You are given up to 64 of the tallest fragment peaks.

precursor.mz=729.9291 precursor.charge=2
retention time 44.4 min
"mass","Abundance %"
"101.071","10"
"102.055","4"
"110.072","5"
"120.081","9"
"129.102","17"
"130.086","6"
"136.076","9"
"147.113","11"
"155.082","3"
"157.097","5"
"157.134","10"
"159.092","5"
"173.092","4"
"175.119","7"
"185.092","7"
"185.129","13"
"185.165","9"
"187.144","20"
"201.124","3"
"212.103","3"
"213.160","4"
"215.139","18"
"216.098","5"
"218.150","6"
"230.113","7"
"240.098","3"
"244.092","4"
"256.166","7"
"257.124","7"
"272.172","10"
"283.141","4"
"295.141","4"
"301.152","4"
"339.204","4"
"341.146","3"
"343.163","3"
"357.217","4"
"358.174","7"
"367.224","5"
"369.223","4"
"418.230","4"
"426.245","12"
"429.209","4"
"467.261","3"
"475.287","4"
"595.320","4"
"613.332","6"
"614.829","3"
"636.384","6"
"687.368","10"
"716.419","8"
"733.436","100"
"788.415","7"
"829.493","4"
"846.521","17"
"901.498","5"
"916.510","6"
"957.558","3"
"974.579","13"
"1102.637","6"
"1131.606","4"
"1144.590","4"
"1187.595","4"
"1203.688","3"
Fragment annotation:
175.119	y1
272.172	y2
369.223	y3
426.245	y4
636.384	y6
733.436	y7
367.224	y7++
846.521	y8
974.579	y9
1102.637	y10
1203.688	y11
185.129	b2
256.166	b3
357.217	b4
613.332	b6
829.493	y8-NH3
957.558	y9-NH3
339.204	b4-H2O
467.261	b5-H2O
595.320	b6-H2O
157.134	a2
155.082	internal GP
173.092	internal AT
212.103	internal TQ-H2O
230.113	internal TQ
257.124	internal QQ
283.141	internal ATQ-H2O
301.152	internal ATQ
358.174	internal TQQ
429.209	internal ATQQ
101.071	imm Q
Best candidate: ALATQQIPPIGPPR (confidence 99%)
Molecular formula: C66H111N19O18 | Precursor error: +5.6 ppm | Bond coverage: 11 of 13 | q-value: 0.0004 | Precursor neutral mass: 1457.844 Da | Order not fixed by the main ion series: A1-L2, P9-I10

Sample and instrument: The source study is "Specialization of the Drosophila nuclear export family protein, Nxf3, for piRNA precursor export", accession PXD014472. The sample material stems from Drosophila melanogaster. The study asks how piRNA precursors from dual-strand clusters in Drosophila ovaries are exported from the nucleus, and identifies Bootlegger and Nxf3 as required factors. Nxf3 was immunoprecipitated from wild-type ovaries and its co-purifying proteins were identified by mass spectrometry. Experimental condition: strain: w1118; material: ovary; genotype: wild type (control); time: 3-5 days old; treatment: Nxf3 immunoprecipitation; extract: anti-Nxf3 immunoprecipitate, on-bead trypsin digest. Peptides were produced with trypsin as the protease. Spectra from Q Exactive HF, fragmentation method HCD.